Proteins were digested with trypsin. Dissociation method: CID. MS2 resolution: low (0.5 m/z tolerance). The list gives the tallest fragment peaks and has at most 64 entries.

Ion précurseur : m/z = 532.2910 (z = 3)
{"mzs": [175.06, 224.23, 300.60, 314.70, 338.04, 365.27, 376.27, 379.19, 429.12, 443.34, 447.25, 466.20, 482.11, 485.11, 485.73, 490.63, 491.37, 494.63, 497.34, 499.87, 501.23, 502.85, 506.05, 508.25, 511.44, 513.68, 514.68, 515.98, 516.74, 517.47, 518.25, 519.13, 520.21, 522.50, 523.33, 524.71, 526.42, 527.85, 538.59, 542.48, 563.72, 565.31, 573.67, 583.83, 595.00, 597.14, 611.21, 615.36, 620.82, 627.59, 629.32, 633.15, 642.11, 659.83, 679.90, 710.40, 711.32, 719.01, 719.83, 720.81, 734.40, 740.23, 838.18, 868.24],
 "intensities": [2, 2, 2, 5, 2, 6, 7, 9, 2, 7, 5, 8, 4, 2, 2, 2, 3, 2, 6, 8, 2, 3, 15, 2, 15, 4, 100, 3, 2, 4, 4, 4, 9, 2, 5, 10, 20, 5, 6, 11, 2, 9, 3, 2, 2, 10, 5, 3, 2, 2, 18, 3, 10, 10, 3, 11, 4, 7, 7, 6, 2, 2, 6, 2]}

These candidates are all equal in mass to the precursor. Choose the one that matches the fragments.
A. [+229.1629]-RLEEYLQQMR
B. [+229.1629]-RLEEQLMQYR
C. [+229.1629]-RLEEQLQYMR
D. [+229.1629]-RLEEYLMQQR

B

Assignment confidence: 0.99
Fragment annotation: y1 175.06 | y2 338.04 | b4^2 379.19 | b5^2 443.34 | y3 466.20 | b6^2 499.87 | parent-18^3 526.42 | b7^2 565.31 | y4 597.14 | b8^2 629.32 | y5 710.40 | y5+i 711.32